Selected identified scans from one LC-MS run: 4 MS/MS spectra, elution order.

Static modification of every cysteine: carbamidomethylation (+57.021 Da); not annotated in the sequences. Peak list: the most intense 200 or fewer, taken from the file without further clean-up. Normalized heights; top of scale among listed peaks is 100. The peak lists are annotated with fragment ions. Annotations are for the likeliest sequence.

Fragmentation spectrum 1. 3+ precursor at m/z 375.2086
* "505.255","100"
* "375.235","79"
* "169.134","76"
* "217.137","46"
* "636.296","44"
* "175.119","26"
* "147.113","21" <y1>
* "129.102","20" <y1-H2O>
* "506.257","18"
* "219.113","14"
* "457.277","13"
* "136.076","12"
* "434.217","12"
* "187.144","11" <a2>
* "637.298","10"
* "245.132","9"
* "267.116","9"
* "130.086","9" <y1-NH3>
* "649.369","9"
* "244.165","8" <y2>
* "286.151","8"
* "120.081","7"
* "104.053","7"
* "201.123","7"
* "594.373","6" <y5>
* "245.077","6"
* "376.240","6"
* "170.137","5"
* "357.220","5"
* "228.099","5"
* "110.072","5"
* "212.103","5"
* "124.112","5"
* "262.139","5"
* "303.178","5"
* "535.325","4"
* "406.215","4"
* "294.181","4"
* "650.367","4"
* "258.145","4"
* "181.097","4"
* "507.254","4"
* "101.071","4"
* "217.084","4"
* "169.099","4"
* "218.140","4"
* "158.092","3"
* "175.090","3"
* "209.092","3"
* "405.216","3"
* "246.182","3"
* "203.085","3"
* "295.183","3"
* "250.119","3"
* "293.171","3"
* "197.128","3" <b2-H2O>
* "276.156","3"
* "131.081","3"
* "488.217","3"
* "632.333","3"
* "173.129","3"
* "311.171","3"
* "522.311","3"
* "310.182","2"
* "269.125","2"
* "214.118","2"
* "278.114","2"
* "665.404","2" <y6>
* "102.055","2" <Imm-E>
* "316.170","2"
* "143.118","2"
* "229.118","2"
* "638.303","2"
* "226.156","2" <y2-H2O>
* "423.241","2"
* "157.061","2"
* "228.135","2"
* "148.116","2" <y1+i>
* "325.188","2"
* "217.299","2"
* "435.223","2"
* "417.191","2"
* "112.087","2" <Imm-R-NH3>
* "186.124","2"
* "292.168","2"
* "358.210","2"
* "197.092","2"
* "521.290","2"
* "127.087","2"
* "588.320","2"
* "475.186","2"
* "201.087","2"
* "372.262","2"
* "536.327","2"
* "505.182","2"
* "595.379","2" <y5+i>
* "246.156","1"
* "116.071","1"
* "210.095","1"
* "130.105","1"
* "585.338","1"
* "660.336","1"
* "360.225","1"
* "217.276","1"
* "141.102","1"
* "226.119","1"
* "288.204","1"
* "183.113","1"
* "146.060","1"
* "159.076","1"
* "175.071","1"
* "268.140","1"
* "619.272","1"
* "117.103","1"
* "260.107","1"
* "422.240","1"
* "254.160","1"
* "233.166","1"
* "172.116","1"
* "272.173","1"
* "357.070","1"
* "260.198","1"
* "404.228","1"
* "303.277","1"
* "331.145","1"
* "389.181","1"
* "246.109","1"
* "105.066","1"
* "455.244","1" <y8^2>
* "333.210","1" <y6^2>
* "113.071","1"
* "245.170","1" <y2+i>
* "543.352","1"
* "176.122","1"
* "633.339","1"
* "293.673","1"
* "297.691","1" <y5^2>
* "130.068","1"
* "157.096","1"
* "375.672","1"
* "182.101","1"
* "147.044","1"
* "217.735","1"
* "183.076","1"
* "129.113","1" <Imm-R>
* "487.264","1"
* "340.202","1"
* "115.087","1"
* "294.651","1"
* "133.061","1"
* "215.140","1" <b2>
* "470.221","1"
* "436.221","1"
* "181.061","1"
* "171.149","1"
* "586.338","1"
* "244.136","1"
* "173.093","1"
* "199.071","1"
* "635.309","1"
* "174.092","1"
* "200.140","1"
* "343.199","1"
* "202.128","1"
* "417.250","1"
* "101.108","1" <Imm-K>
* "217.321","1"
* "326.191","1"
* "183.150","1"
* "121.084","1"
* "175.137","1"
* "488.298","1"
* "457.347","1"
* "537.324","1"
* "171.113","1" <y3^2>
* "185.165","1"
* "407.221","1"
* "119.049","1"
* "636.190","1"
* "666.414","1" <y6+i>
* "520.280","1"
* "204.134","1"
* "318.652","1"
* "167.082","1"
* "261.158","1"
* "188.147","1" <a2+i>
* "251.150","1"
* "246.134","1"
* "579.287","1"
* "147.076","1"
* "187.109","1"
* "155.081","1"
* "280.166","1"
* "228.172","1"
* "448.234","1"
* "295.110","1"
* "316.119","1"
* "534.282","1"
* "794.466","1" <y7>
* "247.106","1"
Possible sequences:
1) TLDEAPRPPK: good
Matched intensity: 11% | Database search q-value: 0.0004 | Measured neutral mass: 1122.604 Da

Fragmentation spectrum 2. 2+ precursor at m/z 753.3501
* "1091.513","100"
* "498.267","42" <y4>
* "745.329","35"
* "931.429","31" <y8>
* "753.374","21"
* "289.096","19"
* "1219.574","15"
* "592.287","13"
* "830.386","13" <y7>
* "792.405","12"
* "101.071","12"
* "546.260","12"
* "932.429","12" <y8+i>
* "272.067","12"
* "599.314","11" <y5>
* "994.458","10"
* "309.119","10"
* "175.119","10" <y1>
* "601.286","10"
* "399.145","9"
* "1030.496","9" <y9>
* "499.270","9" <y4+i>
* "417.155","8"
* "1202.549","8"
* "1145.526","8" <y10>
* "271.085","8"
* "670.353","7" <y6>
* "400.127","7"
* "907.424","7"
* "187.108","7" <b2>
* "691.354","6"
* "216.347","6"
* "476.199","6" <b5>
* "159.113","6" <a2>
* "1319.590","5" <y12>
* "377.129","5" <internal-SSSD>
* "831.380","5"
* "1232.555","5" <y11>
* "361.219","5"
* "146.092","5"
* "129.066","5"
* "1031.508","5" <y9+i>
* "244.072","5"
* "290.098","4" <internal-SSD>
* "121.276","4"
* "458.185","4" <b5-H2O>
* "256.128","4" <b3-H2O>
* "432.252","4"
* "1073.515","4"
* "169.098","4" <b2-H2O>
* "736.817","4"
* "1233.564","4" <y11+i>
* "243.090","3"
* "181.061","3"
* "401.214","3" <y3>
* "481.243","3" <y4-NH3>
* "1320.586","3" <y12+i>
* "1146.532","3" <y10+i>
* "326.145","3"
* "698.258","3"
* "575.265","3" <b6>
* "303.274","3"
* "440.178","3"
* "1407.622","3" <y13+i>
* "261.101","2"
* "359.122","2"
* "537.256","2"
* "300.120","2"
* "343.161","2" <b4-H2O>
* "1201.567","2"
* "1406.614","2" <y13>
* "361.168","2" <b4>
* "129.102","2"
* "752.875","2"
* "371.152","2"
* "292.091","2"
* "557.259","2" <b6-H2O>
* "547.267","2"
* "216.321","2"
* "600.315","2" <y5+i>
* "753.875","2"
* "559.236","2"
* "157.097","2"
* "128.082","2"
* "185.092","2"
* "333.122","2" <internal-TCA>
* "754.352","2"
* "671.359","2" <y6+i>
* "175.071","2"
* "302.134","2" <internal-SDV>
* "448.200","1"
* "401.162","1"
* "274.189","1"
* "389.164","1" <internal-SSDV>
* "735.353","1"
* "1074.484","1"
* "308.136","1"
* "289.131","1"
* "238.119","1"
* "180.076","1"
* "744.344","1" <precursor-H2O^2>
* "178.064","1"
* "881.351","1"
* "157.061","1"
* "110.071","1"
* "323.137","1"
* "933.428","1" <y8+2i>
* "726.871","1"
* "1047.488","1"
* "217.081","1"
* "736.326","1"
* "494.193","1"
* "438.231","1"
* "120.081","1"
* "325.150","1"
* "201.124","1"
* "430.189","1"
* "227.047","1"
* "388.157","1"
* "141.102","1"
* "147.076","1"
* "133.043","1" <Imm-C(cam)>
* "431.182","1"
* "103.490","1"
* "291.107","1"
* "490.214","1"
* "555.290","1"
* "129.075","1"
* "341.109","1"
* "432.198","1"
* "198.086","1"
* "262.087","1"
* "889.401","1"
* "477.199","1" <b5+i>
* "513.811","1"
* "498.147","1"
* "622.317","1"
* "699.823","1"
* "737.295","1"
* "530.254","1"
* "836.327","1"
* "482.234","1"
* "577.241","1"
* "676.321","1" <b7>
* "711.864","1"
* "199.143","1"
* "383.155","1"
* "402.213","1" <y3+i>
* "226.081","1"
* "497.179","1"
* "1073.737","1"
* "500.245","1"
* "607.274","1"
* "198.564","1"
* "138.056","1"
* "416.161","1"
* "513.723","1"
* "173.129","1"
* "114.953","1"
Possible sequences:
1) VSSSDVTCATPPER: firm
Matched intensity: 33% | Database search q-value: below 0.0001 | Measured neutral mass: 1504.686 Da
Looks chimeric with: QCQPSDTVCASVR (2+), giving y2 274.189, b2 289.096, y3 361.219, b3 417.155, y5 592.287, y6 691.354, y7 792.405, y8 907.424, y9 994.458, y10 1091.513, y11 1219.574

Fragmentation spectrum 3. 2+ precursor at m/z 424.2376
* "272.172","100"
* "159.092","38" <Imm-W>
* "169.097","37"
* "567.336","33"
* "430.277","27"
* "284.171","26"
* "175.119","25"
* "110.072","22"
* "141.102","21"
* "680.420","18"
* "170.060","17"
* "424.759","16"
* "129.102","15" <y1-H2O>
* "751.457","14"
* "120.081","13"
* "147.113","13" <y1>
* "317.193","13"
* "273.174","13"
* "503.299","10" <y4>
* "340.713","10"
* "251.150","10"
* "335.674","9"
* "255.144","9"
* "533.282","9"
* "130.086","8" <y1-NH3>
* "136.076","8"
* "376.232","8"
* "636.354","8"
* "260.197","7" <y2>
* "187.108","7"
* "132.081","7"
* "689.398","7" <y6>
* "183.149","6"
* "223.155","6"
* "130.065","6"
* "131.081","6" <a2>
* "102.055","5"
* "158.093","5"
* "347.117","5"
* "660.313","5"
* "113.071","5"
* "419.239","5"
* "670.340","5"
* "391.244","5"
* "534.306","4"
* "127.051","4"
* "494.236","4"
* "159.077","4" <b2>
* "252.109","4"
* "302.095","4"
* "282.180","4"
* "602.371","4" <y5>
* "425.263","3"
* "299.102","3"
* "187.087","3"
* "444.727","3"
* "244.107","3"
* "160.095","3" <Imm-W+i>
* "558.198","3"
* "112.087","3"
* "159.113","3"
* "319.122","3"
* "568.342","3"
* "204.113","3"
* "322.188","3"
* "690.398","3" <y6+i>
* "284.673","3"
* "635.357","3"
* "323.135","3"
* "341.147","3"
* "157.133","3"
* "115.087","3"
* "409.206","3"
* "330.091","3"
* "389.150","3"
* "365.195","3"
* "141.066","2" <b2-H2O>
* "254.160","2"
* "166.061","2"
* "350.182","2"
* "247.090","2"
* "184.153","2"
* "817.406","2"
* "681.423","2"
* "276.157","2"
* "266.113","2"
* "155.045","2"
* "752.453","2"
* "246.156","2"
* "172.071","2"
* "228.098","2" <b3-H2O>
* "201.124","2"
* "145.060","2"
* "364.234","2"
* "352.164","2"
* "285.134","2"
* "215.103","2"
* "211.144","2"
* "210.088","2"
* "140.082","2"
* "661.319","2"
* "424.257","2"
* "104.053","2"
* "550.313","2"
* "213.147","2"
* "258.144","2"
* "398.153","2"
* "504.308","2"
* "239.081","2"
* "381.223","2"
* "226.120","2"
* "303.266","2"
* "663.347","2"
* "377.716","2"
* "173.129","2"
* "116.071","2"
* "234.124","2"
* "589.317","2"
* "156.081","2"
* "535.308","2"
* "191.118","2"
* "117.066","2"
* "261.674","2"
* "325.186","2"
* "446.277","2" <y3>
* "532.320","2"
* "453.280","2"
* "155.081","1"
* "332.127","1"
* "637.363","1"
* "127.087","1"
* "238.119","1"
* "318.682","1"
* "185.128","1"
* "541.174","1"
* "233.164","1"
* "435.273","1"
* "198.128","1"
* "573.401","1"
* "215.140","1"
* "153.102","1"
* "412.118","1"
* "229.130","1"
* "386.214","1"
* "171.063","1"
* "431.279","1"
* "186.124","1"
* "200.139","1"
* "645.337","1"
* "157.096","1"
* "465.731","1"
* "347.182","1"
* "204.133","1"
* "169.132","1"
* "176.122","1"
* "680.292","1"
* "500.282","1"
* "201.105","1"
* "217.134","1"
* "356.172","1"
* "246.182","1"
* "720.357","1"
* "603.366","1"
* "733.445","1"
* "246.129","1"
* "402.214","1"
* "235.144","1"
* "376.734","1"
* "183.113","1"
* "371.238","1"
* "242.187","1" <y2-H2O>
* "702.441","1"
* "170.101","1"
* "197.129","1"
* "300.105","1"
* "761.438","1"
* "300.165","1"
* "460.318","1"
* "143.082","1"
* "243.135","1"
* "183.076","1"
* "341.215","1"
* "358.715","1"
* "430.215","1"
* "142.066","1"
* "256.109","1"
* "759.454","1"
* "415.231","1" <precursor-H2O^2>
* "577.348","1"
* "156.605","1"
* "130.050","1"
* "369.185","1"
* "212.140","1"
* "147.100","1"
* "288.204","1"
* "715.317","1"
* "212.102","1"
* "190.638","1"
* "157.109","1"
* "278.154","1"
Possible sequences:
1) GTSVGWLK: good
Matched intensity: 14% | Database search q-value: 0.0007 | Measured neutral mass: 846.461 Da
Looks chimeric with: HNIEIEYVPR (3+), giving y1 175.119, b2 252.109, y2 272.172, b3 365.195, y3 371.238, b4 494.236, y4 534.306, y5 663.347

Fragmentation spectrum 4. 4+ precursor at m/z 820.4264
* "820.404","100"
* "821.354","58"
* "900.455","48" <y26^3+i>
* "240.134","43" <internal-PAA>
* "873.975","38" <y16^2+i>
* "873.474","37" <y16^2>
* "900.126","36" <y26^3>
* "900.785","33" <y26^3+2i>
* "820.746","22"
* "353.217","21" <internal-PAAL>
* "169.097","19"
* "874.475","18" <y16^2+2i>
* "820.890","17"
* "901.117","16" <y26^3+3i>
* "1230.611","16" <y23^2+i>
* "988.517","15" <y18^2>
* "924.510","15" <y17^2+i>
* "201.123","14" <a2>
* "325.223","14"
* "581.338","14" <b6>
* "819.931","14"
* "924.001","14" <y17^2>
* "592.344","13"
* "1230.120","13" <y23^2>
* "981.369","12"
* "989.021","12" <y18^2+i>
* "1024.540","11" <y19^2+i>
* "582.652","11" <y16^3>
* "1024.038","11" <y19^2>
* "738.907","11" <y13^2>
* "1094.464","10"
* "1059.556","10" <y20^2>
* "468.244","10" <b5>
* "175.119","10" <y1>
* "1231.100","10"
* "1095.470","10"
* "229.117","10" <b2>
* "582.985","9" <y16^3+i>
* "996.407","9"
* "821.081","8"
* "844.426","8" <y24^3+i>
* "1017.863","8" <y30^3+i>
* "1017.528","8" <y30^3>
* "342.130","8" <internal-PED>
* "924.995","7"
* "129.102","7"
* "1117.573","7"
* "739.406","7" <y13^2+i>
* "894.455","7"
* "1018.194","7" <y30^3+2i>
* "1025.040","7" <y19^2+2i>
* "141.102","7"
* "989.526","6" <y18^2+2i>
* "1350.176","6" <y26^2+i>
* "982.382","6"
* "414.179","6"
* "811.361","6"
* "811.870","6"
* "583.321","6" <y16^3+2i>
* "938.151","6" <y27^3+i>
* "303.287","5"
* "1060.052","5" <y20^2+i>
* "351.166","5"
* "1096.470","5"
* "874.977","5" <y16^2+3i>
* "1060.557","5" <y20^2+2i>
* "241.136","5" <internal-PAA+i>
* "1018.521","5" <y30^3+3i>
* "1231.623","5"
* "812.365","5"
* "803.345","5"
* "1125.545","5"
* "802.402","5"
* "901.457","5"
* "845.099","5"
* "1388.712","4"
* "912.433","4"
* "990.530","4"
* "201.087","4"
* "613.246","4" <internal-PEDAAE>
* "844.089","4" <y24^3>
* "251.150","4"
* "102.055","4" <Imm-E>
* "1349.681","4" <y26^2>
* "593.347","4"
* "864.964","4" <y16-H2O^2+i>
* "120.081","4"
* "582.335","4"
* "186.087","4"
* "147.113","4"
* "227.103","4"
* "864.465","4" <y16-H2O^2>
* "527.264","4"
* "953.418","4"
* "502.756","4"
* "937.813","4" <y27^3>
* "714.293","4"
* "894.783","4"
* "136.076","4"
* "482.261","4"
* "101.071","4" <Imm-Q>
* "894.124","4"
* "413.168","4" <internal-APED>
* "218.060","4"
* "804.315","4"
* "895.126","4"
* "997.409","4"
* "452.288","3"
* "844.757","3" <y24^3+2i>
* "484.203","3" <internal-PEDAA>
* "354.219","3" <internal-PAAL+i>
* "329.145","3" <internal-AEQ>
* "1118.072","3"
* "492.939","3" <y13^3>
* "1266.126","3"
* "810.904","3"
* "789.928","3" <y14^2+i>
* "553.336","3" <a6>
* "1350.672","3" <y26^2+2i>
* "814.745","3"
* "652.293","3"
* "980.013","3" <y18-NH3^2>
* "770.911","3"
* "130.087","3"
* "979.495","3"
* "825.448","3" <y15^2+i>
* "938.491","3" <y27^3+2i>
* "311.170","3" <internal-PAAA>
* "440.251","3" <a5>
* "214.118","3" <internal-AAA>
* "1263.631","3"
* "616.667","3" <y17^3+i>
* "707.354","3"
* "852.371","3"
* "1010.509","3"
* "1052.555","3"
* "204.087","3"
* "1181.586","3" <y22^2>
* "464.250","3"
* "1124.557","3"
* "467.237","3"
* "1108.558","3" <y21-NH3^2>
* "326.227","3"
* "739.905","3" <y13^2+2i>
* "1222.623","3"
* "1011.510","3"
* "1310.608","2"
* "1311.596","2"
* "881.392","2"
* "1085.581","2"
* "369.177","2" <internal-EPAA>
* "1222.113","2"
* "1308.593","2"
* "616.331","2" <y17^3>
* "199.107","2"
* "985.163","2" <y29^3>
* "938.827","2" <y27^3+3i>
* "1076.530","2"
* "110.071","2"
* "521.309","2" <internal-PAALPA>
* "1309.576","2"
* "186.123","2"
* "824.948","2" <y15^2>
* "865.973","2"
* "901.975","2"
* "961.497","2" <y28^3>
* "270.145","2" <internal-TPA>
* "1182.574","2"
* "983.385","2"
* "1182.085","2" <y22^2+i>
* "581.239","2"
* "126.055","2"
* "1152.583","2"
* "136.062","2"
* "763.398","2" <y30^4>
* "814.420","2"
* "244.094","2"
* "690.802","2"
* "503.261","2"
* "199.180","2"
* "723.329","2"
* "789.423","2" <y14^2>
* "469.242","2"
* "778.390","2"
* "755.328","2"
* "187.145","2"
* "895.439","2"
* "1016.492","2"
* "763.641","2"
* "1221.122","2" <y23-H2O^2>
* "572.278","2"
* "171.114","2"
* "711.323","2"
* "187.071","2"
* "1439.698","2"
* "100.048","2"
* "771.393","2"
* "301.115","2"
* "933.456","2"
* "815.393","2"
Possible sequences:
1) VEPAALPAAPEDAAETPATPAAAEQVRPRPER: good
Matched intensity: 52% | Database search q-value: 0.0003 | Measured neutral mass: 3277.676 Da

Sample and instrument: The sample was taken from Homo sapiens. Experimental condition: material: brain tissue; clinical group: idiopathic Parkinson's disease. Peptides were generated by digestion with trypsin. MS2 spectra: HCD, acquired on Q Exactive HF.